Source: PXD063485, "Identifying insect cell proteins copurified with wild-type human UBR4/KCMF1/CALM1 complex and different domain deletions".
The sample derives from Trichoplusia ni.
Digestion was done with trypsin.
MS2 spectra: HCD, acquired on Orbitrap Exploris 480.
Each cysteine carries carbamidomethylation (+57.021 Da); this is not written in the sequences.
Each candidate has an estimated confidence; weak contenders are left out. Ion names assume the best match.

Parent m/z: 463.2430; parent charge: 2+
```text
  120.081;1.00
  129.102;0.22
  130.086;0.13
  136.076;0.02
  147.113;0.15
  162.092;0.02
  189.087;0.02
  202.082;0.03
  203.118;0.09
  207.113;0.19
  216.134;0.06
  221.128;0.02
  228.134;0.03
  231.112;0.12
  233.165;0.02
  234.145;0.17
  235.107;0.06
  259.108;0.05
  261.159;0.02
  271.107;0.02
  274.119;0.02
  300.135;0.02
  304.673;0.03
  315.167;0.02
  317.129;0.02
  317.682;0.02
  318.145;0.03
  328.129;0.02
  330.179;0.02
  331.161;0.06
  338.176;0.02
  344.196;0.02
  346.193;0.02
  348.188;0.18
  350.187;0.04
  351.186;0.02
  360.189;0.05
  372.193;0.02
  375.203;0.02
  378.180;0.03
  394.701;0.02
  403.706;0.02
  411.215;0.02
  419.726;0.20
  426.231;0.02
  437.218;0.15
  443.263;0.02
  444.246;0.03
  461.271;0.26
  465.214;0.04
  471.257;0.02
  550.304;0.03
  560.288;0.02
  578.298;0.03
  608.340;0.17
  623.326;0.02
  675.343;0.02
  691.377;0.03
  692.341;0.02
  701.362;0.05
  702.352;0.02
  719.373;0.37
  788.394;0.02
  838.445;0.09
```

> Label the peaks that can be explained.
m/z 147.113: y1 +K
m/z 234.145: y2 +S
m/z 348.188: y3 +N
m/z 461.271: y4 +L
m/z 608.340: y5 +F
m/z 304.673: y5 2+
m/z 691.377: y6 +T[Dehydrated]
m/z 346.193: y6 2+
m/z 838.445: y7 +F
m/z 419.726: y7 2+
m/z 235.107: b2 +SF
m/z 318.145: b3 +T[Dehydrated]
m/z 465.214: b4 +F
m/z 578.298: b5 +L
m/z 692.341: b6 +N
m/z 129.102: y1-H2O
m/z 130.086: y1-NH3
m/z 216.134: y2-H2O
m/z 330.179: y3-H2O
m/z 331.161: y3-NH3
m/z 443.263: y4-H2O
m/z 444.246: y4-NH3
m/z 411.215: y7-NH3 2+
m/z 300.135: b3-H2O
m/z 560.288: b5-H2O
m/z 207.113: a2
m/z 437.218: a4
m/z 550.304: a5
m/z 202.082: NS internal
m/z 203.118: FT[Dehydrated]-CO internal
m/z 228.134: LN internal
m/z 231.112: FT[Dehydrated] internal
m/z 233.165: FL-CO internal
m/z 261.159: FL internal
m/z 315.167: LNS internal
m/z 344.196: T[Dehydrated]FL internal
m/z 375.203: FLN internal
m/z 378.180: FT[Dehydrated]F internal
m/z 120.081: imm(F)

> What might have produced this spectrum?
SFT[Dehydrated]FLNSK (probable)